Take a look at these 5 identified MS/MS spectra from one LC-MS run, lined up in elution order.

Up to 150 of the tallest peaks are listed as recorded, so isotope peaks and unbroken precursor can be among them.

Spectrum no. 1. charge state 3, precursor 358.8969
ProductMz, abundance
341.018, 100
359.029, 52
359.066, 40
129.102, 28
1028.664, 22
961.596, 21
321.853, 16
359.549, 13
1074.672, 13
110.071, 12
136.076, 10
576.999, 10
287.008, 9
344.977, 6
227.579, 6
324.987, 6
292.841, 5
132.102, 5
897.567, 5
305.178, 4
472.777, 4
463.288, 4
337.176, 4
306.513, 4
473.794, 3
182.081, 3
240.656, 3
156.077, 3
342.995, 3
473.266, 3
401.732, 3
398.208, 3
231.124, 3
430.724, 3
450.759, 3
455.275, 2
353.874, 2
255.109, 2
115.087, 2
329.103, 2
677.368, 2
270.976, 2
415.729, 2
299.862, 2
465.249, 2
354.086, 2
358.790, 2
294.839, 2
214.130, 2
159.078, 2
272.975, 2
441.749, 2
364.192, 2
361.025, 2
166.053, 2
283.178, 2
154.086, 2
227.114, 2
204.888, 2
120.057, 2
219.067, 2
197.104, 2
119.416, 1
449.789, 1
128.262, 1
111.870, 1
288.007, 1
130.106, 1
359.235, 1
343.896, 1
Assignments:
- y1, 132.102
- y8^2, 473.794
- b2^2, 129.102
- b8-18^2, 463.288
- parent, 1074.672
Peptide: KKLRRSSSL, good
Chemical formula: C45H87N17O13
Order not shown by the fragments: L3-S8

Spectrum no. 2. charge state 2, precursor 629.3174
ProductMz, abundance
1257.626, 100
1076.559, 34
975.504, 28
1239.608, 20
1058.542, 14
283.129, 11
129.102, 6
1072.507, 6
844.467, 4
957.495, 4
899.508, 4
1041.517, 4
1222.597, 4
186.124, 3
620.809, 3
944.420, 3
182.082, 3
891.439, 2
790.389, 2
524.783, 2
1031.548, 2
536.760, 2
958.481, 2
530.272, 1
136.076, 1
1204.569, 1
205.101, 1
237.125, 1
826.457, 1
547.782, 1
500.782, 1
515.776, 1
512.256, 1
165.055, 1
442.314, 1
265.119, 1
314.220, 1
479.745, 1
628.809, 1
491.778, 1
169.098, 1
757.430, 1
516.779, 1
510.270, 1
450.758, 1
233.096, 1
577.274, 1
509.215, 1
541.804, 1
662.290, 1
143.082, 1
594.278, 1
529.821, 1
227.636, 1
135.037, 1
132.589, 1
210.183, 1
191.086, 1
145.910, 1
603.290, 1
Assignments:
- y1, 182.082
- y2, 283.129
- y8, 944.420
- y9, 1072.507
- y9^2, 536.760
- b2, 186.124
- b3, 314.220
- b4, 442.314
- b7, 757.430
- b8, 844.467
- b9, 975.504
- b10, 1076.559
- y2-18, 265.119
- b2-17, 169.098
- b8-18, 826.457
- b9-18, 957.495
- b9-17, 958.481
- b9-17^2, 479.745
- b10-18, 1058.542
- b10-17^2, 530.272
- parent-17^2, 620.809
- parent, 1257.626
- int. MT-28, 205.101
- int. MT, 233.096
- imm(Y), 136.076
Peptide: GKKKNNSSMTY, firm
Chemical formula: C52H88N16O18S
Order not shown by the fragments: G1-K2, N5-S7

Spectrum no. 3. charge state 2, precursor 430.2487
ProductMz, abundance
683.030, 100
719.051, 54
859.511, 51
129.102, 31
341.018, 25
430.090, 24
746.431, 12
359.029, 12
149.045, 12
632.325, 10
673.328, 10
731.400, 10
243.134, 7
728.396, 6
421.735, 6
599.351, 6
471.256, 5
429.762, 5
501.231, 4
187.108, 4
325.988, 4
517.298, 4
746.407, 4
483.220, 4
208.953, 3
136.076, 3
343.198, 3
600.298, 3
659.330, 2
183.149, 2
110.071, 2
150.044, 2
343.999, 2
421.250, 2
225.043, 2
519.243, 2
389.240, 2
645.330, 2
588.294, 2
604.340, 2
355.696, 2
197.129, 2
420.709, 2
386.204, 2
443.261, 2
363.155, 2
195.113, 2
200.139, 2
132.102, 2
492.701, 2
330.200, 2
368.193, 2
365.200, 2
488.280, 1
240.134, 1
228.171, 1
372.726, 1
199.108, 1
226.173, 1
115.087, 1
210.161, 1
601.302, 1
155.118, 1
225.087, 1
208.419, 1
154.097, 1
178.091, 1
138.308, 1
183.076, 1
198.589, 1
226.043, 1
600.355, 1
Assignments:
- y1, 132.102
- y3, 389.240
- y5, 517.298
- y6, 632.325
- y7, 731.400
- b2, 228.171
- b3, 343.198
- b5, 471.256
- b6, 599.351
- b7, 728.396
- y2-18, 243.134
- b2-18, 210.161
- b7-18^2, 355.696
- a5, 443.261
- parent-17^2, 421.735
- b6 M+1, 600.355
Peptide: KVDGAKEL, good
Chemical formula: C37H66N10O13
Order not shown by the fragments: G4-A5

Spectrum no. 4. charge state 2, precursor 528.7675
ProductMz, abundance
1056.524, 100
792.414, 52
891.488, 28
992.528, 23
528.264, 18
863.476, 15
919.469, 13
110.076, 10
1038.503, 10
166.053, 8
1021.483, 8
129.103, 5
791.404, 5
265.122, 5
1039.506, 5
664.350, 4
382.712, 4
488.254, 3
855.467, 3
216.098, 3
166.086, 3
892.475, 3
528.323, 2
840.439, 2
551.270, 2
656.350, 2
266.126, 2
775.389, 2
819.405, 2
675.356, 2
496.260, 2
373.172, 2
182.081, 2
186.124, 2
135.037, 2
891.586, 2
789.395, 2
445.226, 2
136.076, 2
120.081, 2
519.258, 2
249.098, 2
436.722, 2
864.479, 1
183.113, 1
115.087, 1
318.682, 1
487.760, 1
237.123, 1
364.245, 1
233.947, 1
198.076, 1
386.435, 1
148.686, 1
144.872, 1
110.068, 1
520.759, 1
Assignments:
- y1, 166.053
- y2, 265.122
- y6, 791.404
- y7, 919.469
- b4, 551.270
- b5, 664.350
- b6, 792.414
- b7, 891.488
- y4-18, 488.254
- y7-64, 855.467
- b2-17, 249.098
- b6-17, 775.389
- parent, 1056.524
- y2 M+1, 266.126
Peptide: HQREIQVM[Oxidation], firm
Chemical formula: C43H73N15O14S
Order not shown by the fragments: R3-E4

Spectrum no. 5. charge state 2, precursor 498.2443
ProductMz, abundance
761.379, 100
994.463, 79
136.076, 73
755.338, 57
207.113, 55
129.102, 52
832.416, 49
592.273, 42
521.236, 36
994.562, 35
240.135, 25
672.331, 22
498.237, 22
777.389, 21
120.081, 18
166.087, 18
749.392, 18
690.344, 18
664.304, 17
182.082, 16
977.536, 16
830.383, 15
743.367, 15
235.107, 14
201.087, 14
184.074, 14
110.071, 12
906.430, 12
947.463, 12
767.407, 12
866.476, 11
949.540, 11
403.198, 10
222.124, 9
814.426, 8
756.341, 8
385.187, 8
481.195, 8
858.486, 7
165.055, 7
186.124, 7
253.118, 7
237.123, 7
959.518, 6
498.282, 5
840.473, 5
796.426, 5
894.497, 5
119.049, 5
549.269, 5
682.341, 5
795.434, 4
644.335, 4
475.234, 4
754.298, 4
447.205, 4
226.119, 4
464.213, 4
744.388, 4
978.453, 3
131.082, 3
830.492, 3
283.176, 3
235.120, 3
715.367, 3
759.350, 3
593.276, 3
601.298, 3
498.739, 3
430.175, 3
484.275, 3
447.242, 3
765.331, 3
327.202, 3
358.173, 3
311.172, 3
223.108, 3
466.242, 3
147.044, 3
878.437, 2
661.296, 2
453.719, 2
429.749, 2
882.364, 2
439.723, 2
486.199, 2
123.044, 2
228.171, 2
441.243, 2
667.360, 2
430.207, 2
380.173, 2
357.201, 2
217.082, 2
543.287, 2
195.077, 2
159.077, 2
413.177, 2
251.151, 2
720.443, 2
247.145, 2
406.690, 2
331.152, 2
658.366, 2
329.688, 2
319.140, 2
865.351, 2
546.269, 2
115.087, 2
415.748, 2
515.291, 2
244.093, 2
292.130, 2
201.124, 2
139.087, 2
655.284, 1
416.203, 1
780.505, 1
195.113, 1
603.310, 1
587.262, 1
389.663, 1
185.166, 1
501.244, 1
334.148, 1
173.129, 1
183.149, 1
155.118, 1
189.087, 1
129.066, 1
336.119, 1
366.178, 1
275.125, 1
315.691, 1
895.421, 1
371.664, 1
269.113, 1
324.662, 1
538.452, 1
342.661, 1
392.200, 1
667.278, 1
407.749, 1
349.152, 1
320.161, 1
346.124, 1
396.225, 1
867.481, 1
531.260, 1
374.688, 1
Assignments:
- y4, 447.205
- y5, 603.310
- y6, 690.344
- y7, 761.379
- y8, 832.416
- b2, 235.107
- b6, 664.304
- b7, 777.389
- b8, 906.430
- b8^2, 453.719
- y2-18, 201.087
- y6-18, 672.331
- y7-18, 743.367
- a2, 207.113
- a7, 749.392
- a8, 878.437
- int. ASRD, 430.207
- imm(Y), 136.076
Peptide: YAASRDIEA, firm
Chemical formula: C42H66N12O16
Order not shown by the fragments: none

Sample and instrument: Sample species: Homo sapiens. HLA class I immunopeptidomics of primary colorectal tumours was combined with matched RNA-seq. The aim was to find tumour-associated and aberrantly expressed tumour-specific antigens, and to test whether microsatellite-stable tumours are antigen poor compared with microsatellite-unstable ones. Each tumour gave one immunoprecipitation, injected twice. Experimental condition: material: primary tumor tissue (colon); clinical group: colorectal adenocarcinoma; extract: HLA class I peptides (W6/32 immunoprecipitation). Protease digestion: not performed. The spectra were recorded on Orbitrap Ascend.